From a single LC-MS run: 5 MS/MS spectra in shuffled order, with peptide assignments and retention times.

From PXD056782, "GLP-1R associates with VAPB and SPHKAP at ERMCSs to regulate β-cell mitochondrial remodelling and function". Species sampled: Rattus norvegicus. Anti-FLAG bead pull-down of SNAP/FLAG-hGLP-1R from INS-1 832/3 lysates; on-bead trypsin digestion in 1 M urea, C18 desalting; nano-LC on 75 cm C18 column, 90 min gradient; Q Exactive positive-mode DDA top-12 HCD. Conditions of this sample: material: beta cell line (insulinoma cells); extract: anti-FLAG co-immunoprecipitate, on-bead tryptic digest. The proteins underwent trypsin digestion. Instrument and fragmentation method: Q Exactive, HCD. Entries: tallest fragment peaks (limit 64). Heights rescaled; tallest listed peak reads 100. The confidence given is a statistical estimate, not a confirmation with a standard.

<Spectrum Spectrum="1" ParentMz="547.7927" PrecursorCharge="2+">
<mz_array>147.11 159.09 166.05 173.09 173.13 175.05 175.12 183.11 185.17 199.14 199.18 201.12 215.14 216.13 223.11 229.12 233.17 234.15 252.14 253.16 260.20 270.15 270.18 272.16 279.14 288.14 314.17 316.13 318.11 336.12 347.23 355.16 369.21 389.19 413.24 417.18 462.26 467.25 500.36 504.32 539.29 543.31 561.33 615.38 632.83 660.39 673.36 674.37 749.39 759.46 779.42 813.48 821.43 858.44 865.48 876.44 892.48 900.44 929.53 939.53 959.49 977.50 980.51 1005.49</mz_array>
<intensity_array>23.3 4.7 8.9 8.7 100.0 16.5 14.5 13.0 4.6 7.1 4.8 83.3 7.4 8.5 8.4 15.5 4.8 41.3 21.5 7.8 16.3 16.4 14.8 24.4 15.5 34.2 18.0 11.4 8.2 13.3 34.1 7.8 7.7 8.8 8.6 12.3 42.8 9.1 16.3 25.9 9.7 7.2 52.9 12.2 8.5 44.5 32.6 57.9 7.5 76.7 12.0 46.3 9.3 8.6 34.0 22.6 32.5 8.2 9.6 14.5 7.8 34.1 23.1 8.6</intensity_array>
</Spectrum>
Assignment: VTC[Dioxidation]VVVDISK, 90%
Interpreted peaks: 147.11 y1 +K; 234.15 y2 +S; 347.23 y3 +I; 462.26 y4 +D; 561.33 y5 +V; 660.39 y6 +V; 759.46 y7 +V; 201.12 b2 +VT; 336.12 b3 +C[Dioxidation]; 216.13 y2-18; 543.31 y5-18; 272.16 y5-18^2; 977.50 y9-18; 183.11 b2-18; 318.11 b3-18; 417.18 b4-18; 173.13 a2; 199.14 int. VV; 229.12 int. DI; 314.17 int. VVD; 413.24 int. VVVD
Retention time: 74.2 min

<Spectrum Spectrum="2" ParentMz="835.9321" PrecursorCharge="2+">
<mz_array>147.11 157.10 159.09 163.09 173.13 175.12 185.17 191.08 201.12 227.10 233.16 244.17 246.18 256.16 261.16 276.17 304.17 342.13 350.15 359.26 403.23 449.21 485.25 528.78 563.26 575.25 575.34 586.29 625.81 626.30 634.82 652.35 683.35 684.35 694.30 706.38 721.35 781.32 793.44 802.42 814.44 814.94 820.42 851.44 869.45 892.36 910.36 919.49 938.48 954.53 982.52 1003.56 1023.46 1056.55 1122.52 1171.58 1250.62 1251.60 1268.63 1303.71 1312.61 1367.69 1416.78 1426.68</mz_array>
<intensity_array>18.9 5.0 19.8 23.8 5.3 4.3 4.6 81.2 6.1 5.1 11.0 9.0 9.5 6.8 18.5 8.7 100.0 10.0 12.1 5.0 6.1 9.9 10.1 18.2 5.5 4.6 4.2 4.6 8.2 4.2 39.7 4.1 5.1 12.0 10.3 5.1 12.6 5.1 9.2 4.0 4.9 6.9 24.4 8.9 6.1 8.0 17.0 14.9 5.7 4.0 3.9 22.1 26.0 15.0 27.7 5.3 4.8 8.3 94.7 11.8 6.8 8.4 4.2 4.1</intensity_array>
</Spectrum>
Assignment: [Carbamyl]-FLVPDHVNMSELVK, 90%
Interpreted peaks: 147.11 y1 +K; 246.18 y2 +V; 359.26 y3 +L; 575.34 y5 +SE; 706.38 y6 +M; 820.42 y7 +N; 919.49 y8 +V; 1056.55 y9 +H; 528.78 y9^2; 1171.58 y10 +D; 586.29 y10^2; 1268.63 y11 +P; 634.82 y11^2; 1367.69 y12 +V; 684.35 y12^2; 191.08 b1 +[Carbamyl]-F; 304.17 b2 +L; 403.23 b3 +V; 851.44 b7; 1312.61 b11; 1250.62 y11-18; 1251.60 y11-17; 625.81 y11-18^2; 626.30 y11-17^2; 163.09 a1; 276.17 a2; 350.15 int. PDH; 449.21 int. VPDH; 563.26 int. PDHVN; 694.30 int. PDHVNM
Retention time: 98.6 min

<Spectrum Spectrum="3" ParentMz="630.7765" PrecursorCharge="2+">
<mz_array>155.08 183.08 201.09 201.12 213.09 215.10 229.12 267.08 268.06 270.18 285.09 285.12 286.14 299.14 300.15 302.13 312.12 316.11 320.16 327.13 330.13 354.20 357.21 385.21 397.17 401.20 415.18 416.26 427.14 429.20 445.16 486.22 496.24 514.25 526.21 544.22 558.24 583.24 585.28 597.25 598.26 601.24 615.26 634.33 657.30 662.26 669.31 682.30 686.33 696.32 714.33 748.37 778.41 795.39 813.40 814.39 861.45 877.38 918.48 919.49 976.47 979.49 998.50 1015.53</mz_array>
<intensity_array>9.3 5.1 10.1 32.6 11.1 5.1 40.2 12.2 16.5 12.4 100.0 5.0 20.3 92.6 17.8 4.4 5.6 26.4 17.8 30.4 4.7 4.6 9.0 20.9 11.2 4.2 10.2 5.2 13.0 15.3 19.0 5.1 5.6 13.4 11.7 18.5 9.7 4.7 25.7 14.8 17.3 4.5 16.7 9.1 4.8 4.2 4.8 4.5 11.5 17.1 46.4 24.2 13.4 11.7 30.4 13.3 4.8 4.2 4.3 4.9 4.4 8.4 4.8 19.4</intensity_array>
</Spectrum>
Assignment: VEAEDLGVYYC, 99%
Interpreted peaks: 285.09 y2 +YC; 229.12 b2 +VE; 300.15 b3 +A; 429.20 b4 +E; 544.22 b5 +D; 657.30 b6 +L; 714.33 b7 +G; 813.40 b8 +V; 267.08 y2-18; 526.21 b5-18; 696.32 b7-18; 795.39 b8-18; 201.12 a2; 401.20 a4; 686.33 a7; 270.18 int. LGV; 286.14 int. DLG; 312.12 int. EAE-18; 316.11 int. AED; 320.16 int. GVY; 330.13 int. EAE; 385.21 int. DLGV; 415.18 int. EDLG; 445.16 int. EAED
Retention time: 97.1 min

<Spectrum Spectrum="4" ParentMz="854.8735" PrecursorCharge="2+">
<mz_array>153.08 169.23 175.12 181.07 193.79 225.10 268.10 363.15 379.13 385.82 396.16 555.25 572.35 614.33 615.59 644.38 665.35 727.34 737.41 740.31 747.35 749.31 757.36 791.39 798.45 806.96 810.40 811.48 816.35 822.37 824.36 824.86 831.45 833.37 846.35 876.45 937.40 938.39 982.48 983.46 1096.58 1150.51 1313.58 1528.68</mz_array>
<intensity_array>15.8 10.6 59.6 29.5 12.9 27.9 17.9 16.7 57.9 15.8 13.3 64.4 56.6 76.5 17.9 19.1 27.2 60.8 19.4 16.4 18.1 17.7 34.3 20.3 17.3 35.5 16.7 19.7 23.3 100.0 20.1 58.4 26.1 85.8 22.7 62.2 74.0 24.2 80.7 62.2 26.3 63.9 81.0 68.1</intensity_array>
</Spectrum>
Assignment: [Carbamyl]-HSQYNVDGSMEKDR, 85%
Interpreted peaks: 175.12 y1 +R; 822.37 y7; 937.40 y8 +D; 1150.51 y10 +NV; 1313.58 y11 +Y; 181.07 b1 +[Carbamyl]-H; 268.10 b2 +S; 396.16 b3 +Q; 379.13 b3-17; 153.08 a1; 846.35 precursor-17^2
Retention time: 42.8 min

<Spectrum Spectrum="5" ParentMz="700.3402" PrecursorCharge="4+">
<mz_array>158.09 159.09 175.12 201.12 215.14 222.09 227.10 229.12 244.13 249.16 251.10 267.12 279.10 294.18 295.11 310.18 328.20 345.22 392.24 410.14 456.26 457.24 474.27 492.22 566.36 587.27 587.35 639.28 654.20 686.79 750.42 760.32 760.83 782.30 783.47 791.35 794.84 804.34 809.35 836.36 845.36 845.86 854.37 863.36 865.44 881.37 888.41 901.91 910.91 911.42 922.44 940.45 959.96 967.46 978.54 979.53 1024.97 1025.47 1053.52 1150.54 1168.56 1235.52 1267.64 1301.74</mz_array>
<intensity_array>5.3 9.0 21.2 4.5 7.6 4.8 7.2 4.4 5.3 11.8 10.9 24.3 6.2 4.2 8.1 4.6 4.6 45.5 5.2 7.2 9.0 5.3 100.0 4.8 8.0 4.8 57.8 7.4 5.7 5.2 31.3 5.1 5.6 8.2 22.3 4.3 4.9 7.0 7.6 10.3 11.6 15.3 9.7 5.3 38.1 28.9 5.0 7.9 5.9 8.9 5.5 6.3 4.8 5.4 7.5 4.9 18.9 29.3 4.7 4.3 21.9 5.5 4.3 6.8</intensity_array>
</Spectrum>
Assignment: MYDEDKVPEQHFSTLLDYLEGLR, 99%
Interpreted peaks: 175.12 y1 +R; 345.22 y3 +GL; 474.27 y4 +E; 587.35 y5 +L; 294.18 y5^2; 750.42 y6 +Y; 865.44 y7 +D; 295.11 b2 +MY; 410.14 b3 +D; 654.20 b5 +ED; 782.30 b6 +K; 881.37 b7 +V; 1235.52 b10 +PEQ; 686.79 b11^2 +H; 760.32 b12^2 +F; 854.37 b14^2 +ST; 910.91 b15^2 +L; 967.46 b16^2 +L; 1024.97 b17^2 +D; 158.09 y1-17; 328.20 y3-17; 456.26 y4-18; 457.24 y4-17; 863.36 b7-18; 794.84 b13-18^2; 845.36 b14-18^2; 845.86 b14-17^2; 901.91 b15-18^2; 267.12 a2; 201.12 int. LD-28; 215.14 int. TL; 227.10 int. PE; 229.12 int. LD; 244.13 int. DK; 251.10 int. YD-28; 279.10 int. YD; 492.22 int. PEQH; 639.28 int. PEQHF; 760.83 b12^2 isotope; 1025.47 b17^2 isotope
Retention time: 99.9 min